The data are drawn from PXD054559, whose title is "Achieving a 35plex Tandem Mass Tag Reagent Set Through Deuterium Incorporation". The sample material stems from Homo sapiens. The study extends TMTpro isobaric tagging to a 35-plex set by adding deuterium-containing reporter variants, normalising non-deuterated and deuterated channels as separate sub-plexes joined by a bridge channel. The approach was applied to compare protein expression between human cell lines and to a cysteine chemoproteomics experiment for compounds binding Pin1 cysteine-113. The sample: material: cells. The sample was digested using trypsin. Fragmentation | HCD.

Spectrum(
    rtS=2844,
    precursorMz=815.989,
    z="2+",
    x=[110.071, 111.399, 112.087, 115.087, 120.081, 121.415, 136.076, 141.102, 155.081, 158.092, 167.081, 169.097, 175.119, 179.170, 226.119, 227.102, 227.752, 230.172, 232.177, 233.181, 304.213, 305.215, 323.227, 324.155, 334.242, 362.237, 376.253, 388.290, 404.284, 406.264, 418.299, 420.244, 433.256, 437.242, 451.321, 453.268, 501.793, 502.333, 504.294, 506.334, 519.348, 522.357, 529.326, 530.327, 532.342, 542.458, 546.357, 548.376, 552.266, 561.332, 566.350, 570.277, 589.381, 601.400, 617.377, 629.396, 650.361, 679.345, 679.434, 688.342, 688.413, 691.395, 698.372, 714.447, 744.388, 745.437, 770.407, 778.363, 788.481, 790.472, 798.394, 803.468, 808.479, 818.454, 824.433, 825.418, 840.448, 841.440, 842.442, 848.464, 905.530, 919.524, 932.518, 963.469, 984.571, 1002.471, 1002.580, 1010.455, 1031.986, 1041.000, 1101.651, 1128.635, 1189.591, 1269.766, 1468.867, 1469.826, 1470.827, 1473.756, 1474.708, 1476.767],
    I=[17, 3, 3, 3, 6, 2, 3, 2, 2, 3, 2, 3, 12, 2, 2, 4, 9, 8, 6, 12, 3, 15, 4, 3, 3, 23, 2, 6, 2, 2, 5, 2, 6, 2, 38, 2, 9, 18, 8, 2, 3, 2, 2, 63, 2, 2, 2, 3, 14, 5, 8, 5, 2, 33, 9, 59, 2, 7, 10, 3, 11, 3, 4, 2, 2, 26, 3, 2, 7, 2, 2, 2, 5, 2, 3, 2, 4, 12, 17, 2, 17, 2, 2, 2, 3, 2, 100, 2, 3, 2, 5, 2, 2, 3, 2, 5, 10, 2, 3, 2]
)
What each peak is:
| m/z | ion |
|---|---|
| 141.102 | int(PA-CO) |
| 169.097 | int(PA) |
| 227.102 | int(PE) |
| 305.215 | cleaved tag |
| 324.155 | int(PPE) |
| 334.242 | a1 |
| 362.237 | b1 |
| 437.242 | int(PPEL) |
| 451.321 | y1 |
| 453.268 | y5++ |
| 501.793 | y6++ |
| 502.333 | a3 |
| 530.327 | b3 |
| 552.266 | int(PPELD) |
| 566.350 | y2 |
| 601.400 | a4 |
| 629.396 | b4 |
| 679.434 | y3 |
| 790.472 | y4-H2O |
| 808.479 | y4 |
| 905.530 | y5 |
| 984.571 | y6-H2O |
| 1002.580 | y6 |
| 1101.651 | y7 |
Interpretation: [TMTpro]-GPAVPPELDK[TMTpro]
Posterior probability: 99%
Mods: a TMTpro tag on the N-terminus and a TMTpro tag on K10 | Elemental formula: C62[13C]14H125N13[15N]4O21 | Share of listed intensity explained: 57% | Bonds covered: 8 of 9 | Observed mass: 1629.963 Da | Residues whose order the peaks leave open: P2-A3